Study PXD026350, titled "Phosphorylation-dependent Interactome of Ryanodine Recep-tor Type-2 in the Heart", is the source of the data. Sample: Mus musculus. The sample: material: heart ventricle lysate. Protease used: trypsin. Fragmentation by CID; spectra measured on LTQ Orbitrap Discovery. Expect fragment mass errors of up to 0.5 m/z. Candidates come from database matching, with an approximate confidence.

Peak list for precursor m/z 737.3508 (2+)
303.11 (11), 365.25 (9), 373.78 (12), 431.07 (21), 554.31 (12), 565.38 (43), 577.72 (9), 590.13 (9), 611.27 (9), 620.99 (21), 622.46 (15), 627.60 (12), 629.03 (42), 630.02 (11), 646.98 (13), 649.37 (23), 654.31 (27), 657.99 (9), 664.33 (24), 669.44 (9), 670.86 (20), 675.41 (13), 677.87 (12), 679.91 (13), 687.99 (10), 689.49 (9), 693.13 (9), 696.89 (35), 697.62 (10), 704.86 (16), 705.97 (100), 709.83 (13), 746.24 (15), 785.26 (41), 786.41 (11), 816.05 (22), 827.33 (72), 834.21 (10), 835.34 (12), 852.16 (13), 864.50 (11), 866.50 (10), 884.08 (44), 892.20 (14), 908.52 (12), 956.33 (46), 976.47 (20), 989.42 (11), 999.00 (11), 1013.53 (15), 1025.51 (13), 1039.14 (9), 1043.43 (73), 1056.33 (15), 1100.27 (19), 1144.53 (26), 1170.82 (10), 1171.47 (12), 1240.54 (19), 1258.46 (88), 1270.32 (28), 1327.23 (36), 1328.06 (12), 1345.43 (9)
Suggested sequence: (+57.02)-ASNTSEVYFDGVK [80%] or other [20%]
Observed mass: 1472.687 Da
Peak annotations:
* 303.11 = y3
* 431.07 = b4
* 565.38 = y5
* 746.24 = b7
* 827.33 = y7
* 892.20 = b8-NH3
* 956.33 = y8
* 1043.43 = y9
* 1056.33 = b9
* 1144.53 = y10
* 1171.47 = b10
* 1240.54 = y11-H2O
* 1258.46 = y11
* 1345.43 = y12